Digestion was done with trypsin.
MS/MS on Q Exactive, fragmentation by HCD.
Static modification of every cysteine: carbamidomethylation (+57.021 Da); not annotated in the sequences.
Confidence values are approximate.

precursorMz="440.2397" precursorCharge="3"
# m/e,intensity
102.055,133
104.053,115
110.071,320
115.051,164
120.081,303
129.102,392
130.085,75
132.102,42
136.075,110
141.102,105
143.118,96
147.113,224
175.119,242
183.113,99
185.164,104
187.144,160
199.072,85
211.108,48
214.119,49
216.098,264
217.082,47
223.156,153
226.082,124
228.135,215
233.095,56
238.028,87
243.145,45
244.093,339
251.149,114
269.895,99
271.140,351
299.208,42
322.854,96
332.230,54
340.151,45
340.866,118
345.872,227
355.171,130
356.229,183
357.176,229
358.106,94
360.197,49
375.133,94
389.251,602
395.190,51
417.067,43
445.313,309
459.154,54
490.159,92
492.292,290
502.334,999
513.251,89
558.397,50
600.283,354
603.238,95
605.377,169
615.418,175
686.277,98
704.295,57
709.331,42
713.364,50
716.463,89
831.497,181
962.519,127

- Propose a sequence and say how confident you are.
  1. INEMDTILK[+114.0429]K | very strong

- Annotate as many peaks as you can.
  147.113  y1
389.251  y2
502.334  y3
615.418  y4
716.463  y5
831.497  y6
962.519  y7
228.135  b2
357.176  b3
603.238  b5
704.295  b6
129.102  y1-H2O
130.085  y1-NH3
211.108  b2-NH3
340.151  b3-NH3
686.277  b6-H2O
375.133  int. NEM
490.159  int. NEMD
102.055  imm. E
104.053  imm. M

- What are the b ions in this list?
  b2, b3, b5 and b6.

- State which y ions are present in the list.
  y1, y2, y3, y4, y5, y6 and y7.